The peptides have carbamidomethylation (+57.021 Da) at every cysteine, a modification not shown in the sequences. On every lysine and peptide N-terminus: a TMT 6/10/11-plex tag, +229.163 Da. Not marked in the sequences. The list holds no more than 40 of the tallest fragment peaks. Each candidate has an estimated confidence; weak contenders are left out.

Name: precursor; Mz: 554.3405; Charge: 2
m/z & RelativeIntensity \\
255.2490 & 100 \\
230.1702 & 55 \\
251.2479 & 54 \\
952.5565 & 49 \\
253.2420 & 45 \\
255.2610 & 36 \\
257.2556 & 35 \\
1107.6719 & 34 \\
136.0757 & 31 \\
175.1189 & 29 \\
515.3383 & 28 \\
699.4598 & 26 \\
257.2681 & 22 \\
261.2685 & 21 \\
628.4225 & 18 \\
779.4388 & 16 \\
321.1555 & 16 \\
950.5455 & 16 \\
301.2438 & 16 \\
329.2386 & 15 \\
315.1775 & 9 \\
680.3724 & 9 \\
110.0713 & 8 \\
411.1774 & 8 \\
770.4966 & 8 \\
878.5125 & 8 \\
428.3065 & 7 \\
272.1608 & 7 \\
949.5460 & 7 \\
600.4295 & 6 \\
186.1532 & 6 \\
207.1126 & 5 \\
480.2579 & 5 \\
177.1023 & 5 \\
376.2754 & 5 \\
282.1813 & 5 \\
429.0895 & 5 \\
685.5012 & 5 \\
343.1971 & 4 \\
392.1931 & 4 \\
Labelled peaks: 175.12 y1 +R, 480.26 y4 +AAY, 680.37 y6 +SL, 779.44 y7 +V, 329.24 b1 +V, 428.31 b2 +V, 515.34 b3 +S, 628.42 b4 +L, 699.46 b5 +A, 770.50 b6 +A, 321.16 y2-NH3, 392.19 y3-NH3, 301.24 a1, 600.43 a4, 1107.67 precursor, 272.16 internal SLA, 343.20 internal SLAA, 136.08 imm(Y), 230.17 intact tag
Ranking:
* VVSLAAYR [0.99]
Theoretical neutral mass: 1106.6651 Da; Intensity explained: 42%; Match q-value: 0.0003; Observed mass: 1106.666 Da

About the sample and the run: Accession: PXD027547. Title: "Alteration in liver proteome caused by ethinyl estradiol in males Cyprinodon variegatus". Species sampled: Cyprinodon variegatus. Protein digestion was performed with trypsin. Run on LTQ Orbitrap Elite.